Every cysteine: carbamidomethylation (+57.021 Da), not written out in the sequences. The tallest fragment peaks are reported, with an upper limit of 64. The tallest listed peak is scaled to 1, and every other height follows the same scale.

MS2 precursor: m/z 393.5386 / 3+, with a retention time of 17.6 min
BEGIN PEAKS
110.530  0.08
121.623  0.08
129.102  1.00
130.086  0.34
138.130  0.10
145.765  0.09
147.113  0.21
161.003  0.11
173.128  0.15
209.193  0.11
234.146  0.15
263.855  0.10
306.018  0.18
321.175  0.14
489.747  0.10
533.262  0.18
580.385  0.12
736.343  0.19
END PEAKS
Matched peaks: 147.113 y1+, 234.146 y2+, 321.175 y3+, 736.343 y7+, 489.747 y10++, 533.262 y11++, 129.102 y1-H2O+, 130.086 y1-NH3+, 173.128 a2+
Best match: ISGGKENTASSK
Match confidence: 99%
Calculated monoisotopic mass: 1177.5939 Da; Precursor error: +0.1 ppm; Explained intensity: 72%; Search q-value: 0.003; From protein: A-kinase anchor protein 9 (AKAP9, Q99996); Taxon: Homo sapiens; Stretches of unproven order: G3-K5, E6-A9

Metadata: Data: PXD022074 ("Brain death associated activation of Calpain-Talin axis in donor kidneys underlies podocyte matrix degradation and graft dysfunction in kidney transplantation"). Derived from Homo sapiens. The sample: run type: fraction series; material: kidney cortex biopsy, pooled; fraction: gel slice 03. enzyme=trypsin. Mass spectrometer used: Q Exactive HF.